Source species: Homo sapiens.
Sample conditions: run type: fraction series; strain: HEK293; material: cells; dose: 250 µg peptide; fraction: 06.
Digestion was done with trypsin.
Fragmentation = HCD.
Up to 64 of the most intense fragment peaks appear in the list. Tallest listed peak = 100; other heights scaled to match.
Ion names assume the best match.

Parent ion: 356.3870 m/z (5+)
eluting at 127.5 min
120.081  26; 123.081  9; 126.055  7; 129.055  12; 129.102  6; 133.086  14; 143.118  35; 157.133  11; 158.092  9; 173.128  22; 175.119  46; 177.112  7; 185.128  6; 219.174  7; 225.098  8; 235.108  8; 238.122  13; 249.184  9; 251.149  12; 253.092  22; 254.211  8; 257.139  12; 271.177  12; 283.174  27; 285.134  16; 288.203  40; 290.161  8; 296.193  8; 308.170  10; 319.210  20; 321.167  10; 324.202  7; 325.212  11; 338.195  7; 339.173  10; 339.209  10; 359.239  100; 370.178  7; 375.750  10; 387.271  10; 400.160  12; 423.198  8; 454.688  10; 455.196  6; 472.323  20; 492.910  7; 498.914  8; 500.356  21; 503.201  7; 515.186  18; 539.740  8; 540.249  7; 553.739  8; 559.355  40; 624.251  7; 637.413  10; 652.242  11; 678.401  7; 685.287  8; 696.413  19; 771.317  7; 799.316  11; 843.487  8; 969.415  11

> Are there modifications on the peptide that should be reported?
No modification to report.

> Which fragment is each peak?
120.081 Imm-F, 143.118 a2+, 157.133 internal LA-CO, 158.092 y1-NH3+, 175.119 y1+, 185.128 internal LA, 225.098 internal HS, 251.149 internal LH, 253.092 internal HD, 257.139 internal HF-CO, 271.177 y2-NH3+, 285.134 internal HF, 288.203 y2+, 308.170 internal GLH, 359.239 y3+, 400.160 internal HDF, 423.198 internal GLHD, 472.323 y4+, 498.914 y12+++, 515.186 internal HDFD, 559.355 y5+, 678.401 y6-H2O+, 696.413 y6+, 843.487 y7+

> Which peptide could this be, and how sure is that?
  LGLHDFDHFHSLAIR: 99%